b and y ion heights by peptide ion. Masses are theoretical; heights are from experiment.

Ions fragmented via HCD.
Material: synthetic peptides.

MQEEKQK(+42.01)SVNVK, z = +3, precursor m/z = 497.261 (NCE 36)
147.113 / 100 = y1;
246.181 / 51 = y2;
260.106 / 38 = b2;
358.719 / 3 = y6++;
360.224 / 59 = y3;
389.149 / 4 = b3;
422.748 / 7 = y7++;
459.293 / 28 = y4;
486.795 / 53 = y8++;
546.325 / 88 = y5;
551.317 / 25 = y9++;
615.838 / 29 = y10++;
679.867 / 12 = y11++;
716.430 / 79 = y6;
844.489 / 52 = y7;
972.584 / 21 = y8;
1101.626 / 10 = y9

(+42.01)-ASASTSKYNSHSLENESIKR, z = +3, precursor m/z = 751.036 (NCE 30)
175.119 / 43 = y1;
201.087 / 53 = b2;
272.124 / 43 = b3;
303.214 / 7 = y2;
359.156 / 19 = b4;
373.711 / 3 = y6++;
416.298 / 3 = y3;
438.233 / 2 = y7++;
460.204 / 2 = b5;
494.775 / 3 = y8++;
503.330 / 23 = y4;
538.291 / 14 = y9++;
588.768 / 22 = b11++;
606.820 / 19 = y10++;
632.284 / 44 = b12++;
632.373 / 7 = y5;
650.336 / 13 = y11++;
675.331 / 4 = b7;
688.826 / 5 = b13++;
707.358 / 36 = y12++;
746.416 / 41 = y6;
753.347 / 13 = b14++;
788.889 / 39 = y13++;
810.368 / 6 = b15++;
838.394 / 4 = b8;
852.937 / 29 = y14++;
874.890 / 8 = b16++;
875.458 / 53 = y7;
896.453 / 52 = y15++;
918.406 / 4 = b17++;
946.977 / 57 = y16++;
952.437 / 7 = b9;
988.542 / 44 = y8;
990.493 / 100 = y17++;
1026.011 / 25 = y18++;
1038.995 / 3 = b19++;
1039.469 / 15 = b10;
1069.527 / 19 = y19++;
1075.574 / 74 = y9;
1176.528 / 5 = b11;
1212.633 / 9 = y10;
1299.665 / 6 = y11;
1413.708 / 6 = y12;
1576.771 / 4 = y13

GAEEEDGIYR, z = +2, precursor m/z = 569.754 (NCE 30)
129.066 / 50 = b2;
175.119 / 23 = y1;
258.108 / 24 = b3;
338.182 / 63 = y2;
376.682 / 2 = y6++;
387.151 / 10 = b4;
451.266 / 10 = y3;
505.725 / 4 = y8++;
508.288 / 73 = y4;
516.194 / 4 = b5;
623.315 / 82 = y5;
752.357 / 100 = y6;
881.400 / 93 = y7;
1010.443 / 35 = y8

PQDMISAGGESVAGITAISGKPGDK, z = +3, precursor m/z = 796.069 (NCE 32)
147.113 / 35 = y1;
226.119 / 64 = b2;
341.146 / 71 = b3;
401.227 / 8 = y8++;
416.214 / 100 = y4;
472.186 / 53 = b4;
487.269 / 13 = y10++;
544.309 / 13 = y5;
572.322 / 7 = y12++;
585.270 / 58 = b5;
601.330 / 31 = y6;
607.841 / 9 = y13++;
672.302 / 15 = b6;
688.362 / 90 = y7;
743.339 / 19 = b7;
800.361 / 10 = b8;
801.446 / 49 = y8;
822.434 / 7 = y18++;
857.952 / 10 = y19++;
872.484 / 46 = y9;
901.468 / 18 = y20++;
958.010 / 6 = y21++;
973.531 / 83 = y10;
986.425 / 17 = b10;
1023.530 / 6 = y22++;
1073.457 / 23 = b11;
1081.044 / 12 = y23++;
1086.615 / 11 = y11;
1120.547 / 7 = b24++;
1143.637 / 45 = y12;
1145.073 / 5 = y24++;
1172.525 / 7 = b12;
1214.674 / 39 = y13;
1300.584 / 16 = b14

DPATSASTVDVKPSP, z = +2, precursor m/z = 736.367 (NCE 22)
116.071 / 18 = y1;
203.103 / 4 = y2;
213.087 / 16 = b2;
284.124 / 43 = b3;
300.155 / 90 = y3;
385.172 / 63 = b4;
428.250 / 100 = y4;
472.204 / 15 = b5;
527.319 / 35 = y5;
543.241 / 39 = b6;
594.809 / 4 = y12++;
630.273 / 23 = b7;
635.320 / 5 = b13++;
642.346 / 50 = y6;
678.854 / 41 = y14++;
731.321 / 12 = b8;
741.414 / 31 = y7;
830.389 / 19 = b9;
842.462 / 28 = y8;
929.494 / 62 = y9;
945.416 / 24 = b10;
1000.531 / 33 = y10;
1044.484 / 58 = b11;
1087.563 / 57 = y11;
1172.579 / 29 = b12;
1188.611 / 29 = y12;
1259.648 / 7 = y13;
1356.664 / 10 = b14

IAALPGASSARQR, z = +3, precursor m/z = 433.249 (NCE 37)
175.119 / 21 = y1;
185.128 / 42 = b2;
256.166 / 19 = b3;
265.662 / 1 = y4++;
303.178 / 5 = y2;
352.694 / 2 = y6++;
388.212 / 3 = y7++;
416.723 / 11 = y8++;
465.249 / 100 = y9++;
521.791 / 10 = y10++;
557.310 / 13 = y11++;
592.828 / 13 = y12++;
617.348 / 2 = y5;
704.380 / 2 = y6;
775.417 / 1 = y7;
832.438 / 5 = y8;
929.491 / 8 = y9

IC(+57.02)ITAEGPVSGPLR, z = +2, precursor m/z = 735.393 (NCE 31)
175.119 / 24 = y1;
274.122 / 94 = b2;
288.203 / 2 = y2;
387.206 / 13 = b3;
442.277 / 9 = y4;
488.254 / 7 = b4;
529.309 / 18 = y5;
559.291 / 3 = b5;
678.851 / 2 = y13++;
725.430 / 36 = y7;
782.452 / 90 = y8;
911.495 / 57 = y9;
982.532 / 54 = y10;
1083.579 / 100 = y11;
1196.663 / 70 = y12;
1356.694 / 5 = y13

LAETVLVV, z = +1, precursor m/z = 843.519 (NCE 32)
185.128 / 41 = b2;
217.155 / 10 = y2;
314.171 / 49 = b3;
415.219 / 46 = b4;
514.287 / 100 = b5;
627.371 / 31 = b6;
726.440 / 13 = b7

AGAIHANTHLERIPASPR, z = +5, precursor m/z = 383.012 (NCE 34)
129.066 / 10 = b2;
175.119 / 27 = y1;
264.150 / 5 = y5++;
272.172 / 15 = y2;
359.204 / 11 = y3;
392.560 / 12 = y10+++;
398.743 / 13 = y7++;
426.242 / 4 = y11+++;
430.241 / 15 = y4;
450.246 / 6 = b5;
463.264 / 30 = y8++;
464.257 / 5 = y12+++;
487.936 / 10 = y13+++;
519.806 / 100 = y9++;
527.294 / 48 = y5;
533.622 / 49 = y14+++;
588.336 / 32 = y10++;
638.860 / 21 = y11++;
640.378 / 16 = y6;
695.881 / 50 = y12++;
731.400 / 85 = y13++;
799.929 / 5 = y14++

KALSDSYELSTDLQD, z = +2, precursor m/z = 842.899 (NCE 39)
134.045 / 40 = y1;
200.139 / 10 = b2;
262.103 / 45 = y2;
313.223 / 25 = b3;
375.187 / 5 = y3;
400.255 / 14 = b4;
515.282 / 30 = b5;
602.314 / 30 = b6;
765.378 / 37 = b7;
894.420 / 100 = b8;
1007.504 / 36 = b9;
1094.536 / 10 = b10;
1310.611 / 12 = b12

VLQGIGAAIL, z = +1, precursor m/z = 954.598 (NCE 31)
213.160 / 18 = b2;
245.186 / 6 = y2;
341.218 / 39 = b3;
398.240 / 100 = b4;
511.324 / 38 = b5;
557.366 / 8 = y6;
568.345 / 13 = b6;
639.382 / 25 = b7;
710.420 / 61 = b8;
823.504 / 8 = b9

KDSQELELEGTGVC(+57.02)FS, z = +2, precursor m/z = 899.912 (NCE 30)
106.050 / 3 = y1;
244.129 / 9 = b2;
253.118 / 50 = y2;
331.161 / 5 = b3;
413.149 / 100 = y3;
459.220 / 6 = b4;
512.217 / 4 = y4;
536.761 / 3 = b9++;
565.272 / 8 = b10++;
588.262 / 28 = b5;
615.796 / 6 = b11++;
644.307 / 9 = b12++;
670.286 / 8 = y6;
693.841 / 4 = b13++;
701.346 / 45 = b6;
727.308 / 19 = y7;
773.856 / 4 = b14++;
830.389 / 50 = b7;
856.351 / 8 = y8;
943.473 / 42 = b8;
969.435 / 6 = y9;
1072.516 / 54 = b9;
1129.537 / 15 = b10;
1230.585 / 16 = b11;
1287.606 / 25 = b12;
1386.675 / 32 = b13;
1546.705 / 4 = b14